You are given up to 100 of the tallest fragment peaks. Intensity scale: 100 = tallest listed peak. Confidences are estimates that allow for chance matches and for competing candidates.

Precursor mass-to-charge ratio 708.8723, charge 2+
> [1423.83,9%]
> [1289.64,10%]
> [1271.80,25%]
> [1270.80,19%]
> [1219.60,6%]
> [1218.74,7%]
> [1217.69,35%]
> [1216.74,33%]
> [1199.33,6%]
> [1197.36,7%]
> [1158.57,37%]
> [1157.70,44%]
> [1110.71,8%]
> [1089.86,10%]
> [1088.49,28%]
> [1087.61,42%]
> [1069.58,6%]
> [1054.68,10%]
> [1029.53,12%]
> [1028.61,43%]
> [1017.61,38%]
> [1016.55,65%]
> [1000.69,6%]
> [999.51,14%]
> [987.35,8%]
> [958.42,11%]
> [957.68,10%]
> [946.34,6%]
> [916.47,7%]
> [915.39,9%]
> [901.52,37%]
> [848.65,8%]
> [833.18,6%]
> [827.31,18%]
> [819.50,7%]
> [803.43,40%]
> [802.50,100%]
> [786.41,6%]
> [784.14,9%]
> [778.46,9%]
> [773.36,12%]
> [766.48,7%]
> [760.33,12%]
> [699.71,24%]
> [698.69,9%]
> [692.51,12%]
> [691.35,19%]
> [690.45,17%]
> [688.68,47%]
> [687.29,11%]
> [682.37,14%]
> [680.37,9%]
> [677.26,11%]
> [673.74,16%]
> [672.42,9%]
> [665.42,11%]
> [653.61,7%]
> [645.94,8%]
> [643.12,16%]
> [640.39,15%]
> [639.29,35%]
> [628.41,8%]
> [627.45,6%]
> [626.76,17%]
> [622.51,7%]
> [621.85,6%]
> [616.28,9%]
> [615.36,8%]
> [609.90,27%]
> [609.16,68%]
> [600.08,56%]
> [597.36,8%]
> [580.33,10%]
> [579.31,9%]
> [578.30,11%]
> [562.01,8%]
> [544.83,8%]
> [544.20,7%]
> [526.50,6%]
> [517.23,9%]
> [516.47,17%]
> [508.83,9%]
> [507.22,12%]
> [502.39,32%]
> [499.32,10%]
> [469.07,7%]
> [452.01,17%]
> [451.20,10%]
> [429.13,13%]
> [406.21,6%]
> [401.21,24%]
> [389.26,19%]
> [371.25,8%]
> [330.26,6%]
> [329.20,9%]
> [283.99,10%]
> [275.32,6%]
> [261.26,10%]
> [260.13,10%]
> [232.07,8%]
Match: SLEADVYHLELK, probability 99%
Chemical formula: C64H101N15O21
Intensity explained: 51%
Bonds covered: 11 of 11
Neutral mass: 1415.730 Da
Interpreted peaks:
260.13  y(2)
371.25  y(3)-H2O
389.26  y(3)
401.21  b(4)
502.39  y(4)
508.83  y(8)++
597.36  b(6)-H2O
609.16  y(10)++
615.36  b(6)
622.51  y(5)-NH3
639.29  y(5)
640.39  y(5) M+1
665.42  y(11)++
760.33  b(7)-H2O
778.46  b(7)
802.50  y(6)
803.43  y(6) M+1
901.52  y(7)
915.39  b(8)
916.47  b(8) M+1
999.51  y(8)-NH3
1000.69  y(8)-NH3 M+1
1016.55  y(8)
1017.61  y(8) M+1
1028.61  b(9)
1029.53  b(9) M+1
1069.58  y(9)-H2O
1087.61  y(9)
1088.49  y(9) M+1
1157.70  b(10)
1158.57  b(10) M+1
1216.74  y(10)
1270.80  b(11)

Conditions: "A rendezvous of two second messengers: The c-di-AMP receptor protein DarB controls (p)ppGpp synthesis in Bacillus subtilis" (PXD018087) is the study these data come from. Taxonomy: Bacillus subtilis subsp. subtilis str. 168. Pull-down eluates separated by SDS-PAGE; gel bands in-gel trypsin digested, C18 StageTip cleanup; nano-RSLC on Acclaim PepMap C18 50 cm column; Q Exactive HF or LTQ Orbitrap Velos, data-dependent top10 HCD. Recorded for this sample: strain: 168; material: affinity pull-down eluate; extract: SDS-PAGE gel band, in-gel trypsin digest. The peptides result from digestion with trypsin. Precursors were fragmented using CID. Fragment m/z values are accurate only to about 0.5.